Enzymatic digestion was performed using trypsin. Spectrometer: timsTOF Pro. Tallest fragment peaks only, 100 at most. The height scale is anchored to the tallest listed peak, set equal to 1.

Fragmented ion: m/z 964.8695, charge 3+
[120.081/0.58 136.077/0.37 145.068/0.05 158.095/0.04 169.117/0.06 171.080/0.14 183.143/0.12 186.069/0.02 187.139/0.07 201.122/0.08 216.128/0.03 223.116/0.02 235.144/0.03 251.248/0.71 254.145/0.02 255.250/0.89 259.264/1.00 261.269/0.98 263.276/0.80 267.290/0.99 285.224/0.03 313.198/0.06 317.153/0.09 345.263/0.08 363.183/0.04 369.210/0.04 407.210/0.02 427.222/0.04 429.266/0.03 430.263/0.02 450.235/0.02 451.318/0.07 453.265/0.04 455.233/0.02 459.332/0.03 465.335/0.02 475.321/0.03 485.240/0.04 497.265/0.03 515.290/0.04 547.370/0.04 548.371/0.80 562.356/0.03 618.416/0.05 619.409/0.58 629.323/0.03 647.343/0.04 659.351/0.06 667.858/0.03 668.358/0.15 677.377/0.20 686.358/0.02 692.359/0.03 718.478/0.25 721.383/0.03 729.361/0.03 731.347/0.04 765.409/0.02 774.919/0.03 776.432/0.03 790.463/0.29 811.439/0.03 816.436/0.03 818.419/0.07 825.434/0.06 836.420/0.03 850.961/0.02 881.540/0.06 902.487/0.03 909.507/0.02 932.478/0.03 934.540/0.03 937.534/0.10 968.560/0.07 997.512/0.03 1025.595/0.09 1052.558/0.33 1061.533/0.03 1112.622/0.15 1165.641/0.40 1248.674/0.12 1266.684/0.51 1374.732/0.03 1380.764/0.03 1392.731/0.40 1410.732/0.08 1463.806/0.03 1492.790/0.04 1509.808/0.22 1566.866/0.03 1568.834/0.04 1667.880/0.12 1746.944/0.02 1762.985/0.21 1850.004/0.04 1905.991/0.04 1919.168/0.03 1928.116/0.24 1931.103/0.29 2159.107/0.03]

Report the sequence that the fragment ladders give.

The precursor at m/z 964.8695, charge 3+, has a neutral mass of 2891.587 Da.

The y series goes from the C-terminus, and its starting value is water plus a proton (19.018):
y1 451.318: +432.300 = K(+304.21)
y2 548.371: +97.053 = P
y3 619.409: +71.038 = A
y4 718.478: +99.069 = V
y5 881.540: +163.062 = Y
y7 1025.595: +144.055 = a gap that fits G + S (order open)
y8 1112.622: +87.027 = S
From the final y ion to the whole peptide (MH+): 1779.97 = an open gap

b fragments, read from the N-terminus, starting with one proton (1.007):
b2 475.321: +474.314 = a gap that fits A + V, or G + L/I, after taking off the terminal +304.21 (order open)
b3 562.356: +87.035 = S
b4 677.377: +115.021 = D
b5 790.463: +113.086 = L/I
b6 937.534: +147.071 = F
b7 1052.558: +115.024 = D
b8 1165.641: +113.083 = L/I
b9 1266.684: +101.043 = T
b11 1410.732: +144.048 = a gap that fits G + S (order open)
b12 1509.808: +99.076 = V
b14 1667.880: +158.072 = a gap that fits A + S, or G + T (order open)

Between the cleavages of b 1667.880 and y 1112.622, by the precursor mass: 113.10 = L/I

These singly charged ions give only part of the sequence: <gap 474.314>SDLFDLT<gap 144.048>V<gap 158.072>LS<gap 144.055>YVAPK[TMTpro]. L = Leu or Ile.

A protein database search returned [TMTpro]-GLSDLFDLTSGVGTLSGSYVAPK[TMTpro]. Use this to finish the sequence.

Gap 474.314 -> [TMTpro]-GL (474.313)
Gap 144.048 -> SG (144.053)
Gap 158.072 -> GT (158.069)
Gap 144.055 -> GS (144.053)
Peptide mass: 2891.578 Da (calculated).

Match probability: 99%
Ions assigned:
* 548.37 = y2
* 619.41 = y3
* 120.08 = Imm-F
* 1266.68 = b9
* 1165.64 = b8
* 1392.73 = b11-H2O
* 136.08 = Imm-Y
* 1052.56 = b7
* 790.46 = b5
* 718.48 = y4
* 1509.81 = b12
* 677.38 = b4
* 1112.62 = y8
* 1248.67 = b9-H2O
* 1667.88 = b14
* 937.53 = b6
* 1025.60 = y7
* 201.12 = internal-LS
* 1410.73 = b11
* 451.32 = y1
* 881.54 = y5
* 562.36 = b3
* 475.32 = b2